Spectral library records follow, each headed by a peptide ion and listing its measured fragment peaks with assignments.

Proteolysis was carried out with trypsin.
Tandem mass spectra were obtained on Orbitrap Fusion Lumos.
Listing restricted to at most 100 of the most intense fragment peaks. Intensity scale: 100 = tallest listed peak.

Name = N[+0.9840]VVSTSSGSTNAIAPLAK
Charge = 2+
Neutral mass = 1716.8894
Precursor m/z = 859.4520
#Product m/z	norm. int.	label
147.1125	12.5	y1
169.0965	11.1
169.1336	6.5
171.0753	7.1
175.1186	34.2
183.1129	5.9
183.1489	6.2
185.0915	6.2
187.0708	5.2
187.1073	46.3	a2
197.1283	6.3
200.1389	21.2	y2-18
201.1228	6.6	y2-17
211.1440	10.7
215.1023	46.4	b2
217.0818	6.0
218.1494	20.0	y2
223.1086	5.5
226.1183	6.3
228.1339	16.6
240.1339	8.0
245.0765	7.9
249.1596	18.4
258.1451	6.1
270.1442	7.5
279.0970	8.8
282.1811	13.0	IAP internal
284.1237	7.0
304.1622	5.5
314.1704	10.8	b3
343.1616	5.6
344.1483	6.7
353.2180	6.9	AIAP internal
369.2225	5.7
371.2296	6.5
383.1926	5.8	b4-18
392.1812	11.9
398.2780	5.6
401.2020	7.7	b4
408.1384	9.1
428.2853	100.0	y4
481.3132	5.6
499.3222	50.3	y5
528.3162	10.0
530.3267	6.4
537.2914	9.8
545.2970	6.1
578.2371	11.8
583.2723	7.0
603.4958	5.1
605.2443	6.0
612.4059	8.1	y6
615.3472	5.8
663.3813	6.7
677.3036	9.0
683.4474	8.6	y7
688.8679	14.3
703.3418	9.0
730.3108	7.2
739.2955	15.7
744.4590	13.9
773.3823	6.0
786.3556	6.0
793.3239	9.2
797.4818	10.4	y8
798.3419	6.6
807.3887	7.6
827.0289	6.0
827.3587	5.8
840.3645	24.4
841.3987	6.9
842.4192	11.2
850.4224	6.5
850.9486	10.6
851.4302	16.9
881.5098	38.4	y9-17
882.5243	10.6
939.4259	37.2
958.5063	8.7
971.4094	6.6
978.4889	19.2
985.5725	6.2	y10
996.5414	8.7
1015.5375	6.4
1042.5791	17.7	y11
1052.5165	45.5
1061.5170	6.5
1097.5881	51.7
1129.6024	20.3
1151.5829	14.6
1169.5791	7.6
1196.6782	8.0
1216.6416	17.3	y13
1246.5979	10.8
1283.6333	10.7
1317.6812	20.9
1326.6877	6.4
1404.7288	18.2	y15
1440.7166	25.8
1588.5802	25.1
Match confidence: 98%

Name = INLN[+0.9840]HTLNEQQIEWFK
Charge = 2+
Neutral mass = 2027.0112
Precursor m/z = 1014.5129
#Product m/z	norm. int.	label
156.0725	18.5
159.0910	74.3	imm W
183.1125	14.8
200.1390	18.6	a2
211.1076	14.3	b2-17
225.0977	35.0	N[+0.9840]H-28 internal
228.1338	82.3	b2
239.1133	14.0	HT internal
240.0974	10.9
253.0931	15.7	N[+0.9840]H internal
257.1245	10.7	QQ internal
276.1702	14.7	y2-18
294.1806	100.0	y2
306.1596	27.6
316.1289	18.8	EW internal
320.1707	11.0
336.1307	14.4	N[+0.9840]HT-18 internal
353.1808	11.1	QIE-18 internal
354.1407	21.1	N[+0.9840]HT internal
366.1764	18.6	LN[+0.9840]H internal
368.1555	10.8
371.1923	11.4	QIE internal
372.1512	15.5	NEQ internal
449.2140	17.8
467.2238	15.1	LN[+0.9840]HT internal
480.2577	72.9	y3
481.2510	14.7
500.2104	15.2	NEQQ internal
563.2562	13.5
564.2430	11.2
565.3074	21.4	a5
576.2765	11.5	b5-17
577.2593	11.7
581.2693	25.6	b10-17^2
591.2902	24.2	y4-18
593.3021	48.3	b5
596.2686	18.5
609.3007	70.2	y4
613.2935	17.9
645.3093	14.4	b11-17^2
648.3441	11.3
659.3129	14.4	y10-17^2
676.3378	32.0	b6-18
677.3313	11.7	b6-17
694.3488	36.1	b6
697.3146	11.6
710.3149	12.5
714.3396	16.4
722.3832	29.1	y5
723.3573	10.4
789.4189	13.2	b7-18
807.4272	15.1	b7
820.3569	13.3
823.3957	11.0
827.4135	10.7
833.4018	16.6	y6-17
838.3680	20.2
850.4380	16.6	y6
851.4011	16.6
855.4100	10.5
903.4435	14.7
921.4656	24.1	b8
928.4170	10.6
937.4369	16.1
948.4125	13.0
961.4698	12.9	y7-17
966.4240	25.5
978.4998	14.9	y7
1032.5032	24.3	b9-18
1049.5212	15.8
1050.5156	32.1	b9
1061.4944	11.2
1062.4836	19.4
1065.4954	13.8
1075.4990	11.1
1079.5078	27.0
1093.5226	15.1
1107.5396	25.6	y8
1160.5579	25.1	b10-18
1176.5315	10.3
1178.5588	49.9	b10
1190.5424	12.3
1193.5548	14.4
1204.5444	13.4	y9-17
1208.5472	25.4
1221.5759	52.2	y9
1288.6082	26.4	b11-18
1306.6343	56.0	b11
1334.6652	61.6	y10
1417.6788	13.1	y11-18
1419.7040	20.2	b12
1435.7048	72.1	y11
1531.7324	12.1	b13-17
1548.7620	19.5	b13
1554.7634	25.2	y12-18
1572.7622	45.6	y12
1651.7776	10.6
1669.7800	14.6	y13-18
1687.7986	21.1	y13
2008.9937	13.8
Match confidence: 98%